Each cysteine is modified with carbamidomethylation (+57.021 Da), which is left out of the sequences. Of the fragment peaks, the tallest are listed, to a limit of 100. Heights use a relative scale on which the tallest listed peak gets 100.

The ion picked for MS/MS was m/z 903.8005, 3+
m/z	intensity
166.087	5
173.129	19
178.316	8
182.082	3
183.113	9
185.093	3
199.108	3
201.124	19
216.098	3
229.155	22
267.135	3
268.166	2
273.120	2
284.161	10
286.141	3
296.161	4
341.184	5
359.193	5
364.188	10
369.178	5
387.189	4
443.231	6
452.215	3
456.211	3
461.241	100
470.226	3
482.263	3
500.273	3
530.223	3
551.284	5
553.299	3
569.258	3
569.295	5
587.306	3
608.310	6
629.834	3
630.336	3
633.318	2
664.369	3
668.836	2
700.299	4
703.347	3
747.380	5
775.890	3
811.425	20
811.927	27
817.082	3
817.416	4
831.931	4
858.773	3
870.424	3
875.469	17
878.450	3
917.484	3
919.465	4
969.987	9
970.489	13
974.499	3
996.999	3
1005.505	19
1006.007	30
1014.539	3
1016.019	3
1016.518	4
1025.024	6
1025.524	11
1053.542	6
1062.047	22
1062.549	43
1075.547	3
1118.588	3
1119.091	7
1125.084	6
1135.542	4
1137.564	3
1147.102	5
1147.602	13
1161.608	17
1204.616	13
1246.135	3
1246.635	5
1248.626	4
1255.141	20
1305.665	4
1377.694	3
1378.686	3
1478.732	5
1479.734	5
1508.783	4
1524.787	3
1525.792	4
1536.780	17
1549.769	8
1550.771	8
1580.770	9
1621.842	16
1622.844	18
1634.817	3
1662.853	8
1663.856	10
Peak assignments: 166.09 [y1] | 267.14 [y2] | 364.19 [y3] | 461.24 [y4] | 608.31 [y5] | 875.47 [y8] | 1524.79 [y14] | 1621.84 [y15] | 811.43 [y15^2+] | 919.47 [y17^2+] | 969.99 [y18^2+] | 1005.51 [y19^2+] | 1062.05 [y20^2+] | 1118.59 [y21^2+] | 1147.10 [y22^2+] | 1204.62 [y23^2+] | 1255.14 [y24^2+] | 1305.67 [y25^2+] | 201.12 [b2] | 587.31 [b6] | 1125.08 [b22^2+] | 443.23 [y4-H2O] | 997.00 [y19-NH3^2+] | 1053.54 [y20-NH3^2+] | 1246.14 [y24-H2O^2+] | 1246.64 [y24-NH3^2+] | 183.11 [b2-H2O] | 284.16 [b3-H2O] | 456.21 [b5-H2O] | 569.30 [b6-H2O] | 173.13 [a2] | 199.11 [internal PT] | 268.17 [internal PGL] | 286.14 [internal N[Deamidated]GI] | 296.16 [internal PPT] | 387.19 [internal TN[Deamidated]GI] | 811.93 [y15^2+ 13C] | 970.49 [y18^2+ 13C] | 1006.01 [y19^2+ 13C] | 1062.55 [y20^2+ 13C] | 1119.09 [y21^2+ 13C] | 1147.60 [y22^2+ 13C] | 1525.79 [y14 13C] | 1622.84 [y15 13C]
Best hit: VTTN[Deamidated]GIIATSEPPAKESHPGLFPPTF - 0.98
Precursor error: +3.7 ppm; Explained intensity: 66%; Taxon: Homo sapiens; Residues whose order the peaks leave open: S10-E11, P13-H18, P19-L21

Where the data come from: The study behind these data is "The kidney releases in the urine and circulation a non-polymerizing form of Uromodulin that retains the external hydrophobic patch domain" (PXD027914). The biological material was derived from Homo sapiens. Sample details: method: Orbitrap Fusion Lumos, chymotrypsin digest, EThcD. Cleaved with chymotrypsin. Fragmentation was carried out by HCD.